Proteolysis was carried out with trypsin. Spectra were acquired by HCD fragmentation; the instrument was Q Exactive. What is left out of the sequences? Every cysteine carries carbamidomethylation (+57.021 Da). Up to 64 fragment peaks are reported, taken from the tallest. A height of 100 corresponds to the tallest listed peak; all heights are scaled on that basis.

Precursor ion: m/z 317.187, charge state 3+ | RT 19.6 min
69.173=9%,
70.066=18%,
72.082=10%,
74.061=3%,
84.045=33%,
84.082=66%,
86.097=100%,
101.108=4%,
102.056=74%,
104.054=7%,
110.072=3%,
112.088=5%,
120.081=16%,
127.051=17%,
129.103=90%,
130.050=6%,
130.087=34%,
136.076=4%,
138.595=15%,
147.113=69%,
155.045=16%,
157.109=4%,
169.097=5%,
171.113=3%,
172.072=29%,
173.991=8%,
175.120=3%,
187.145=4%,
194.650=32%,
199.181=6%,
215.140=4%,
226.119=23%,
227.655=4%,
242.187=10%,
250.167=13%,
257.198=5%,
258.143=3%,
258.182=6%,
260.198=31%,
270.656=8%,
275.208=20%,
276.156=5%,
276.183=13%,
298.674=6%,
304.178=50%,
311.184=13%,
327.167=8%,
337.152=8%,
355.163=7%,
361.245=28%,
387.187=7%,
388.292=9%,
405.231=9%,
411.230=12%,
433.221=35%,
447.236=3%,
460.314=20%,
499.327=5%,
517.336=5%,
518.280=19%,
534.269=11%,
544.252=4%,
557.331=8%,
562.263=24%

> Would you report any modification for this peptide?
No, there is none to report.

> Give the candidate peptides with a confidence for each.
{"RFEELKK": "almost certain, 99%"}

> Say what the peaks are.
74.061,y1²⁺
84.045,imm E-H2O
84.082,imm K-NH3
86.097,imm L/I
101.108,imm K
102.056,imm E
112.088,imm R-NH3
120.081,imm F
129.103,y1-H2O
130.087,y1-NH3
147.113,y1
194.650,y3²⁺
242.187,internal LK
250.167,y4-H2O²⁺
257.198,y2-H2O
258.182,y2-NH3
275.208,y2
276.183,a2
304.178,b2
311.184,p-H2O³⁺
388.292,y3
433.221,b3
499.327,y4-H2O
517.336,y4
534.269,a4
544.252,b4-H2O
562.263,b4